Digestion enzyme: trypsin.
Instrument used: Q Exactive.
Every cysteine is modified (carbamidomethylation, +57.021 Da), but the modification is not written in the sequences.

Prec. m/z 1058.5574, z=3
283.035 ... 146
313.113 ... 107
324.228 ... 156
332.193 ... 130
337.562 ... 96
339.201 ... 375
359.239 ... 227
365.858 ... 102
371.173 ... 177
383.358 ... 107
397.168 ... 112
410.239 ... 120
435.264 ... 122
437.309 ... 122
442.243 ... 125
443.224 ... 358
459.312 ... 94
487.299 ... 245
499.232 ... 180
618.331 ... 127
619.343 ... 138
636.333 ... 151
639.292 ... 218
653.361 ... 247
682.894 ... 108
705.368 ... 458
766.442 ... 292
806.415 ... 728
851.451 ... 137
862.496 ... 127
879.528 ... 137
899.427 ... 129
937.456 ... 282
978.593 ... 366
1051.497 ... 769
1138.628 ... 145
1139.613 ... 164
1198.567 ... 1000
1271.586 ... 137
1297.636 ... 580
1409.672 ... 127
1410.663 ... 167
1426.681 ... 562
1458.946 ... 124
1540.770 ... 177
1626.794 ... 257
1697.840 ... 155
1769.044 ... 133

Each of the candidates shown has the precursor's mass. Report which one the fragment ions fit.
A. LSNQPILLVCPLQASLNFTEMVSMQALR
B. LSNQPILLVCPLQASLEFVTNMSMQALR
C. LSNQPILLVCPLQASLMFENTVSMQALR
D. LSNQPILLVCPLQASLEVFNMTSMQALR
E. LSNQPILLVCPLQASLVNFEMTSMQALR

Option D: LSNQPILLVCPLQASLEVFNMTSMQALR. Count the b and y ions that match: 13 for A, 15 for B, 13 for C, 18 for D and 15 for E.

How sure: 0.99
Annotation: 324.228 = PIL internal; 339.201 = QPI internal; 359.239 = y3; 371.173 = CPL internal; 410.239 = PLQA internal; 437.309 = PILL internal; 443.224 = b4; 487.299 = y4; 499.232 = CPLQ internal; 618.331 = y5; 636.333 = b6-NH3; 653.361 = b6; 705.368 = y6; 766.442 = b7; 806.415 = y7; 862.496 = b8-NH3; 879.528 = b8; 937.456 = y8; 978.593 = b9; 1051.497 = y9; 1138.628 = b10; 1198.567 = y10; 1297.636 = y11; 1426.681 = y12; 1626.794 = y14; 1697.840 = y15